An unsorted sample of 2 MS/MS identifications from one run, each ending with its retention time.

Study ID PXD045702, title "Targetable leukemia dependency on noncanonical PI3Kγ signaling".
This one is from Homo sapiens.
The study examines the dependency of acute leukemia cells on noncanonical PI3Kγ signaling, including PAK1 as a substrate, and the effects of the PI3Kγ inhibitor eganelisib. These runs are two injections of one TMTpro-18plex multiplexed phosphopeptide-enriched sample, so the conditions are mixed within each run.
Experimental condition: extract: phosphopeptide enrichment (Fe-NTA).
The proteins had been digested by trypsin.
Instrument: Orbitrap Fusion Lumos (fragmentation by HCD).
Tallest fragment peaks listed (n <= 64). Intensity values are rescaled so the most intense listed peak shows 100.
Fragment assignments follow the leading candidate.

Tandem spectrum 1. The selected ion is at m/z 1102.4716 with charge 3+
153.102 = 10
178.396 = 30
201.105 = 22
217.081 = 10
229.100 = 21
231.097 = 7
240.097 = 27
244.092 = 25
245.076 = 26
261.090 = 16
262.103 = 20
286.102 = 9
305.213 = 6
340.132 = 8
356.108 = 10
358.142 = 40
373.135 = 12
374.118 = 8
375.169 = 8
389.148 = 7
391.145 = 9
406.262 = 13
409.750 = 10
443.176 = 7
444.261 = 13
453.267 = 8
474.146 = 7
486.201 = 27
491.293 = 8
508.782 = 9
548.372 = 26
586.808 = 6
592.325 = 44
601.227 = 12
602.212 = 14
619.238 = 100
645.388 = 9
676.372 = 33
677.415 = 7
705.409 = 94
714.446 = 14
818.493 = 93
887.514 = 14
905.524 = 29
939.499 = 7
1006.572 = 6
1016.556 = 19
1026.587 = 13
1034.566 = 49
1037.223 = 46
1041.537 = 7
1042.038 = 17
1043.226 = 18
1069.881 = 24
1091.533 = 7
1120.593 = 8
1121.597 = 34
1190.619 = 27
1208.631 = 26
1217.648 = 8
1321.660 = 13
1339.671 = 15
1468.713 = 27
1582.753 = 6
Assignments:
619.24  y5+
705.41  b4+
818.49  b5+
1034.57  b7+
592.33  b3+
358.14  int. EPM
1121.60  b8+
905.52  b6+
1468.71  b11+
486.20  int. PMEQ
1190.62  b9-H2O+
1208.63  b9+
245.08  y2-NH3+
244.09  y2-H2O+
201.11  int. PM-CO
229.10  int. PM
262.10  y2+
1016.56  b7-H2O+
261.09  int. ME
1339.67  b10+
887.51  b6-H2O+
602.21  y5-NH3+
1321.66  b10-H2O+
406.26  b1+
373.14  y3-H2O+
601.23  y5-H2O+
217.08  int. SE
391.15  y3+
374.12  y3-NH3+
340.13  int. EPM-H2O
389.15  int. MEQ
677.42  a4+
474.15  int. ENDD
443.18  int. TDEP
231.10  int. TE
1006.57  a7+
1582.75  b12+
305.21  intact tag
Top hit: [TMTpro]-TGEILSESSMENDDEATEVTDEPMEQD (prob. 99%)
Recorded at 70.9 min

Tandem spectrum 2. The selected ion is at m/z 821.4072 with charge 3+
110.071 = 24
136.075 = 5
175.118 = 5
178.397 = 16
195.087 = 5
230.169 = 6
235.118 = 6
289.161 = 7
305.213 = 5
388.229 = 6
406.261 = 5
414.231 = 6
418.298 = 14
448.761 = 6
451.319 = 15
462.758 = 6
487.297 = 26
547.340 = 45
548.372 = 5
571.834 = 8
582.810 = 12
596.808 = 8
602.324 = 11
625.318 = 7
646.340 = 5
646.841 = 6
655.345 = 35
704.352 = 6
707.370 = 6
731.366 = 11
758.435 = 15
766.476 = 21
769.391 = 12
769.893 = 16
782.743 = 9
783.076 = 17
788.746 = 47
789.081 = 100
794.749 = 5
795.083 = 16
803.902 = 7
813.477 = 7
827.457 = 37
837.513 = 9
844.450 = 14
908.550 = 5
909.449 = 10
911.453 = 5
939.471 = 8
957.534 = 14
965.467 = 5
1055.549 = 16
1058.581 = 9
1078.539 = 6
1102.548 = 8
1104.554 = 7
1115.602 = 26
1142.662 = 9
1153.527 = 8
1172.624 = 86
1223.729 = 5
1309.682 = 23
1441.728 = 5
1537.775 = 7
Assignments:
789.08  parent-H3PO4+++ isotope
1172.62  y12+
788.75  parent-H3PO4+++
547.34  b2+
827.46  b5-H3PO4+
655.35  y13++
487.30  y5+
1115.60  y11+
110.07  imm. H
1309.68  y13+
1055.55  b7-H3PO4+
769.89  y15++ isotope
758.44  b4+
844.45  y8+
957.53  y9+
418.30  b1+
769.39  y15++
731.37  y7+
602.32  y6+
909.45  y18-H3PO4++
1058.58  y10+
596.81  b8-H3PO4++
939.47  b15-H3PO4++
1153.53  b7+
625.32  b9-H3PO4++
289.16  y3+
1537.78  y15+
803.90  y16-H3PO4++
646.84  y13-H2O++ isotope
388.23  y4+
704.35  b11-H3PO4++
195.09  int. HG
305.21  intact tag
175.12  y1+
646.34  y13-H2O++
Top hit: [TMTpro]-LEPNS[Phospho]PMHGGTLLEDVVGGR (prob. 99%)
Recorded at 99.7 min